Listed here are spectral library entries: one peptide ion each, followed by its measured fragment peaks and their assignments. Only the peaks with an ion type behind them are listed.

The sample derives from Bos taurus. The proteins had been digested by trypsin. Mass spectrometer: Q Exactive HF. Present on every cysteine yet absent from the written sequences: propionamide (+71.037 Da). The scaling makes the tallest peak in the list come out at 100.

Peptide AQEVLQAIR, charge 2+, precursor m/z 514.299
72.081	50	imm. V
84.045	22	imm. E-H2O
86.097	100	imm. L/I
101.071	10	imm. Q
102.055	8	imm. E
158.093	4	y1-NH3
175.119	18	y1
183.077	40	b2-NH3
200.103	62	b2
240.098	5	internal-QE-H2O
242.148	5	internal-LQ
258.107	5	internal-QE
312.118	9	b3-NH3
329.146	28	b3
359.239	14	y3
469.772	11	y8-H2O++
487.300	20	y4
600.383	37	y5
699.453	32	y6
828.493	71	y7
939.522	5	y8-NH3
Confidence in the match: secure

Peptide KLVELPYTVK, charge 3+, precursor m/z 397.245
84.045	7	imm. E-H2O
84.081	42	imm. K-NH3
86.097	100	imm. L/I
129.102	64	y1-H2O
130.087	14	y1-NH3
147.113	17	y1
173.129	7	internal-TV-CO
201.124	48	internal-TV
229.117	8	internal-VE
242.186	9	b2
304.175	17	y5++
452.289	10	b4-H2O
470.297	7	b4
510.291	15	y4
583.384	10	b5
607.341	23	y5
Confidence in the match: secure

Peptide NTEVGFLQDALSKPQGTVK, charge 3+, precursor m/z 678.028
147.113	20	y1
188.103	35	a2
198.088	21	b2-H2O
199.072	17	b2-NH3
216.097	100	b2
327.129	23	b3-H2O
345.138	24	b3
357.174	16	internal-LQD
563.310	27	y11-H2O++
629.358	64	y6
692.895	43	y13++
766.428	23	y14++
794.940	80	y15++
844.487	85	y8
899.997	24	y17-H2O++
908.985	18	y17++
909.485	22	y17++ 13C
957.565	25	y9
1028.624	18	y10
1143.640	61	y11
Confidence in the match: secure